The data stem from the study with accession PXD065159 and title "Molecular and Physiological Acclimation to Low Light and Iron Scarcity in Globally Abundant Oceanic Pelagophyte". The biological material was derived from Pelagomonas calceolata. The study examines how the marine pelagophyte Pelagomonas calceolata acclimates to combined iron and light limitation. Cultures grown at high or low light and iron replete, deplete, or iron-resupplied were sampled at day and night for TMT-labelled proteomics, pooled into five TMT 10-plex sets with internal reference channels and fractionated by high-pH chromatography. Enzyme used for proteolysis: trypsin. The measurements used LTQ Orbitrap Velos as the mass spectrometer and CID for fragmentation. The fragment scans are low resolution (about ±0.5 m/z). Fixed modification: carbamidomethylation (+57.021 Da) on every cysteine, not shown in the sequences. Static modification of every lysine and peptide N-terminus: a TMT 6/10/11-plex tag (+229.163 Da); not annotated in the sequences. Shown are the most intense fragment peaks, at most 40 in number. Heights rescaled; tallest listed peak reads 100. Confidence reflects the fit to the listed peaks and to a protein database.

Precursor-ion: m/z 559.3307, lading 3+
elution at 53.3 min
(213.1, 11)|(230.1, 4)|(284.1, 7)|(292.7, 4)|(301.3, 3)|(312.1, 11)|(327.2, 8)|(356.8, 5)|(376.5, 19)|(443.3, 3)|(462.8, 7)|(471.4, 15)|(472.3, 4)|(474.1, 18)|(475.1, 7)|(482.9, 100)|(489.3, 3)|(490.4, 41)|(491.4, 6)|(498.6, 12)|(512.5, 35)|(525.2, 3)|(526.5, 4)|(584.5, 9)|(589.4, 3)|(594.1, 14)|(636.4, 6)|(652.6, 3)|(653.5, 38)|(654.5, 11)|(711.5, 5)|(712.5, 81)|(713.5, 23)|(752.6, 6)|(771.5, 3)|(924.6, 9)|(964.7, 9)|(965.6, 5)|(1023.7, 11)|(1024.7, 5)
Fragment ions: {"376.5": "y_1 +K", "490.4": "y_2 +N", "653.5": "y_3 +Y", "327.2": "y_3²⁺", "752.6": "y_4 +V", "964.7": "y_6 +PD", "482.9": "y_6²⁺", "471.4": "b_2 +IQ", "584.5": "b_3 +L", "712.5": "b_4 +Q", "924.6": "b_6 +PD", "462.8": "b_6²⁺", "1023.7": "b_7 +V", "512.5": "b_7²⁺", "594.1": "b_8²⁺ +Y", "636.4": "y_3-NH3", "472.3": "b_2 M+1", "491.4": "y_2 M+1", "654.5": "y_3 M+1", "713.5": "b_4 M+1", "965.6": "y_6 M+1", "1024.7": "b_7 M+1"}
Best hit: IQLQPDVYNK
Estimated confidence: confident
Theoretical neutral mass: 1674.9711 Da; Precursor mass error: -0.5 ppm; Bonds covered: 7 of 9; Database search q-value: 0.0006